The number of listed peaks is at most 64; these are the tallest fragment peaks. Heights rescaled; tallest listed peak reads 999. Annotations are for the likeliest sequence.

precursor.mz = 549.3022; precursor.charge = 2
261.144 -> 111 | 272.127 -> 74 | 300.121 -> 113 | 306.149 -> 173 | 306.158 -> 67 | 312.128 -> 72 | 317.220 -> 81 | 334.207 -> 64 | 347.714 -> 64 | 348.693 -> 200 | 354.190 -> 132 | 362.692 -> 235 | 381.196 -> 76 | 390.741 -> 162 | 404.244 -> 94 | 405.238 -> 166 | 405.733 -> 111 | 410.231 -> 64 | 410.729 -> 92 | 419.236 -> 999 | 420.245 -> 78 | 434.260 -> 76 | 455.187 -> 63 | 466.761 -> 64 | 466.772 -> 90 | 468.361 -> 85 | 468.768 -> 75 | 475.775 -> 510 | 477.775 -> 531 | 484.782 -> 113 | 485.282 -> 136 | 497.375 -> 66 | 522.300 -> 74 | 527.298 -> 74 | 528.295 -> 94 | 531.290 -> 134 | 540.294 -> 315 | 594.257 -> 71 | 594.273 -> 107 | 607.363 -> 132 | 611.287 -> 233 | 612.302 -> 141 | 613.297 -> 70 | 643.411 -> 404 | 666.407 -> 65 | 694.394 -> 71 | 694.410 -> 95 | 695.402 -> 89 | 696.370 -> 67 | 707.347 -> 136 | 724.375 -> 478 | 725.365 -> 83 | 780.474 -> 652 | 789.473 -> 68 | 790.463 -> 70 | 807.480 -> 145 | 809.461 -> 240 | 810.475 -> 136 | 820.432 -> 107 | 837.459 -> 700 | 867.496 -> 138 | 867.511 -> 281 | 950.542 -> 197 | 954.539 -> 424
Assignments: y_2 +LE = 261.144, y_5 +RLL = 643.411, y_6 +H = 780.474, y_6++ = 390.741, y_7 +S = 867.511, y_7++ = 434.260, y_8 +S = 954.539, y_8++ = 477.775, b_4 = 455.187, b_5 +R = 611.287, b_5++ = 306.149, b_6 +L = 724.375, b_6++ = 362.692, b_7 +L = 837.459, b_7++ = 419.236, b_8 +L = 950.542, b_8++ = 475.775, y_8-H2O++ = 468.768, b_3-H2O = 300.121, b_5-NH3 = 594.257, b_6-NH3 = 707.347, b_7-NH3 = 820.432, b_7-H2O++ = 410.231, b_8-H2O++ = 466.772, a_7 = 809.461, prec-H2O++ = 540.294, internal-SSH = 312.128
Peptide: [+42.0106]-TSSHRLLLE
How sure: 0.99
Modified residues: acetylation on the N-terminus | Chemical formula: C47H80N14O16 | Calculated mass: 1096.5877 Da | Error: +2.0 ppm | Explained intensity: 68% | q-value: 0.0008 | Source protein: Probable imidazolonepropionase (Amdhd1, Q9DBA8) | Location: 2-10 | Precursor neutral mass: 1096.590 Da | Order taken from the database: none

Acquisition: Sample origin: Mus musculus. The peptides were analyzed without enzymatic digestion. The data come from timsTOF HT.